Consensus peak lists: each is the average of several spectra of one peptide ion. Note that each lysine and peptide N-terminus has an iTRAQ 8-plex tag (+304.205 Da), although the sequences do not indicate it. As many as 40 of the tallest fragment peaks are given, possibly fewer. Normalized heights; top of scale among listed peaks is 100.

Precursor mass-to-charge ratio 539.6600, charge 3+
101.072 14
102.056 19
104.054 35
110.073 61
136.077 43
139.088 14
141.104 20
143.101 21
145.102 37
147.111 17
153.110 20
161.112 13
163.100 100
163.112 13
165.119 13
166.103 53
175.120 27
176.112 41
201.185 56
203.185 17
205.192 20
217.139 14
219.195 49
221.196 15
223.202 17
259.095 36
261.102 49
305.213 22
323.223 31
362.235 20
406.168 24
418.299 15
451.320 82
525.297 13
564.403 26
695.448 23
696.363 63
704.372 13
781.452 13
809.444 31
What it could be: {"GYGNLIMIK": 0.99}
Formula: C60[13C]14H125N17[15N]2O18S
Monoisotopic mass: 1615.9581 Da
Explained intensity: 31%
Protein: Uncharacterized lipoprotein YgeR (ygeR, Q46798)
Protein positions: 175-183
Protein's organism: Escherichia coli
Order taken from the database: G3-N4
Peak labels: [(104.054, "Imm-M"), (136.077, "Imm-Y"), (305.213, "intact tag"), (362.235, "b1"), (451.320, "y1"), (525.297, "b2"), (564.403, "y2"), (695.448, "y3"), (696.363, "b4"), (781.452, "a5"), (809.444, "b5")]

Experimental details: The sample was taken from Escherichia coli. The peptide ions were fragmented by HCD.